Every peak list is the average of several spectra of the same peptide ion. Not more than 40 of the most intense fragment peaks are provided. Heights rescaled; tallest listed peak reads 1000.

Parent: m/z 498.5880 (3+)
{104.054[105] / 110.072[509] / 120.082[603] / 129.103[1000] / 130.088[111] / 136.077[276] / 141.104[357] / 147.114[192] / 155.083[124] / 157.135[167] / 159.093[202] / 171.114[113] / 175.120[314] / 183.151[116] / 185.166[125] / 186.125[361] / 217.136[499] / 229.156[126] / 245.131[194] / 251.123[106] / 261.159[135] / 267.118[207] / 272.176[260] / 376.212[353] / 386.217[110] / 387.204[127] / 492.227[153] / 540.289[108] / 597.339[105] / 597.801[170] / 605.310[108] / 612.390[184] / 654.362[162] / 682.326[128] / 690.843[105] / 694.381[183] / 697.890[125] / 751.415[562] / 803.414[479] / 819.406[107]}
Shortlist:
- IWDTDNHILNPR, near certain, 99%
Mods: none
Molecular formula: C66H100N20O20
Theoretical neutral mass: 1492.7423 Da
Explained intensity: 23%
Bond coverage: 7 of 11
Marked peaks: 110.072: immonium H | 159.093: immonium W | 175.120: y1 | 272.176: y2 | 386.217: y3 | 387.204: a3 | 540.289: y9++ | 597.801: y10++ | 612.390: y5 | 682.326: y11-NH3++ | 690.843: y11++

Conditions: This sample is of Escherichia coli origin. Fragment ions were generated by HCD.